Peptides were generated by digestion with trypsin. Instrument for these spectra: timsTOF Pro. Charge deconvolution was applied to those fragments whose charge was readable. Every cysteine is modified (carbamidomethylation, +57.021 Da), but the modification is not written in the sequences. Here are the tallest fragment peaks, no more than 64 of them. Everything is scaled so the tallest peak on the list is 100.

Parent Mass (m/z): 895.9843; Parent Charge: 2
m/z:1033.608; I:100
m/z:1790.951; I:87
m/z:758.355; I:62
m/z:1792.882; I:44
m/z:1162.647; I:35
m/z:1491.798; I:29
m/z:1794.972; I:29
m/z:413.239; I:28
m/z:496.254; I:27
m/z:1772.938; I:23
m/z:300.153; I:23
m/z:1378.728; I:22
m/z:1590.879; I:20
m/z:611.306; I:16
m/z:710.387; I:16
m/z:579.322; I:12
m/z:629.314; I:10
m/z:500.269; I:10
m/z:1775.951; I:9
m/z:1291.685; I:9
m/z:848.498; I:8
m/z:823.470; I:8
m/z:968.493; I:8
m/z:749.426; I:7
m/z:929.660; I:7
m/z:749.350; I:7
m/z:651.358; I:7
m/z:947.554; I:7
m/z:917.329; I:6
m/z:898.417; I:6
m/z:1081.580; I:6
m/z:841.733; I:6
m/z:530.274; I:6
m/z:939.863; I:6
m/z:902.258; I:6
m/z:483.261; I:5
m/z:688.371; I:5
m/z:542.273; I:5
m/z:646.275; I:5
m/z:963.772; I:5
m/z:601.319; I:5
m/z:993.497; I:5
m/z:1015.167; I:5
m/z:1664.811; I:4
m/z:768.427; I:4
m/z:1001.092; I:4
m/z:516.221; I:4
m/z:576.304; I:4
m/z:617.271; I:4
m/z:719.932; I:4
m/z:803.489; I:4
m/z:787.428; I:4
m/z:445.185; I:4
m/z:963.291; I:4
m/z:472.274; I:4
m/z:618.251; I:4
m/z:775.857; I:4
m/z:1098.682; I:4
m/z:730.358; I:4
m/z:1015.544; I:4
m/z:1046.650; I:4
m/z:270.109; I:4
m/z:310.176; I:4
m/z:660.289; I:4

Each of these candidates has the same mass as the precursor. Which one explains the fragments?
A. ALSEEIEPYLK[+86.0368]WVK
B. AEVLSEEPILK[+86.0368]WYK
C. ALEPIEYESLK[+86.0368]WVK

B: AEVLSEEPILK[+86.0368]WYK.

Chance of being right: 0.90
Ions assigned: b3 (300.153), y2 (310.176), b4 (413.239), a5 (472.274), y3 (496.254), b5 (500.269), a6 (601.319), b6-H2O (611.306), b6 (629.314), y4 (710.387), a7 (730.358), b7 (758.355), y12-NH3++ (787.428), y5 (823.470), b9 (968.493), y7 (1033.608), b10 (1081.580), y8 (1162.647), y9 (1291.685), y10 (1378.728), y11 (1491.798), y12 (1590.879), parent (1790.951)